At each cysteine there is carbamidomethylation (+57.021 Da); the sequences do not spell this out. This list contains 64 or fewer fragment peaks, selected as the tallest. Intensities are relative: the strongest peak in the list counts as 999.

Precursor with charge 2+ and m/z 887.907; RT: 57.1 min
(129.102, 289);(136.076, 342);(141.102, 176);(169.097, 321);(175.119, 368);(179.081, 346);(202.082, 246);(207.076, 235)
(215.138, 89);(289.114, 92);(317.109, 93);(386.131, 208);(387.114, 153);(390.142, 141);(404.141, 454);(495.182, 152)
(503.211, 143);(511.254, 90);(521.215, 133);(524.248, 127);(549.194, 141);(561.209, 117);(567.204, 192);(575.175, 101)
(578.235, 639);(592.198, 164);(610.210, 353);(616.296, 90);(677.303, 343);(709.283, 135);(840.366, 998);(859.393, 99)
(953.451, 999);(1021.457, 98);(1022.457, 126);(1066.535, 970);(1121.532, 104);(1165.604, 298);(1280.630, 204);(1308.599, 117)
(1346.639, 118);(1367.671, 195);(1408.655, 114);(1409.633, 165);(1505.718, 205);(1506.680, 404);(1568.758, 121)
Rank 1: [Carbamyl]-YSNSDVIIYVGCGER, almost certain, 99%
Molecular formula: C75H115N21O27S | Cleavages seen: 11 of 14 | Protein's organism: Homo sapiens | Observed mass: 1773.799 Da | Order not fixed by the main ion series: S2-N3, C12-E14
Labelled peaks: [(136.076, "Imm-Y"), (175.119, "y1"), (179.081, "a1"), (202.082, "SN internal"), (207.076, "b1"), (289.114, "SNS internal"), (317.109, "NSD internal"), (390.142, "b3-H2O"), (404.141, "SNSD internal"), (495.182, "b4"), (521.215, "y4"), (561.209, "y5-NH3"), (578.235, "y5"), (592.198, "b5-H2O"), (610.210, "b5"), (677.303, "y6"), (709.283, "b6"), (840.366, "y7"), (953.451, "y8"), (1066.535, "y9"), (1165.604, "y10"), (1280.630, "y11"), (1367.671, "y12")]

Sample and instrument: The sample material stems from Homo sapiens. Protein digestion was performed with trypsin. The method of fragmentation was HCD.